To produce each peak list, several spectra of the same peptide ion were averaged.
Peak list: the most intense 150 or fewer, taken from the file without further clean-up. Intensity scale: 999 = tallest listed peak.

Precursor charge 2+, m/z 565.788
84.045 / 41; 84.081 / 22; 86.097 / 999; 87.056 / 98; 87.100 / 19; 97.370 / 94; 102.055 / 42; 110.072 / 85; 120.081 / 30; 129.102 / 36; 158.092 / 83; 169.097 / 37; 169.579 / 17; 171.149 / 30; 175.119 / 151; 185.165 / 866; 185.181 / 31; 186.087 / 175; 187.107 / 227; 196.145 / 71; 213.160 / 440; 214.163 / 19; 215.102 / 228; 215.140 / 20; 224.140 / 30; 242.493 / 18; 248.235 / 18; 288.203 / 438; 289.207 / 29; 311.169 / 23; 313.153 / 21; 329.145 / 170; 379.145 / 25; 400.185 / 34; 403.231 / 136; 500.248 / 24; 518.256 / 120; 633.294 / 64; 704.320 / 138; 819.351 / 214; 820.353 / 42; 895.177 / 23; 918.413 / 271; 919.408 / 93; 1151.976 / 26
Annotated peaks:
mz,ion
175.119,y1
288.203,y2
403.231,y3
518.256,y4
704.320,y6
819.351,y7
918.413,y8
213.160,b2
158.092,y1-NH3
500.248,y4-H2O
185.165,a2
187.107,internal VD-CO
215.102,internal VD
86.097,immonium L/I
87.100,immonium L/I M+1
214.163,b2 M+1
289.207,y2 M+1
820.353,y7 M+1
919.408,y8 M+1
Call: LVVDADN(deam)DIR
Estimated probability: 99%
Mods: deamidation on N7; Formula: C47H79N13O19; Calculated monoisotopic mass: 1129.5615 Da; Protein: Zinc/cadmium/lead-transporting P-type ATPase (zntA, P37617); Residues: 88-97; Organism: Escherichia coli; Residues whose order the peaks leave open: L1-V2, A5-D6

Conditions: Sampled organism(s): Escherichia coli. Precursors were fragmented using HCD.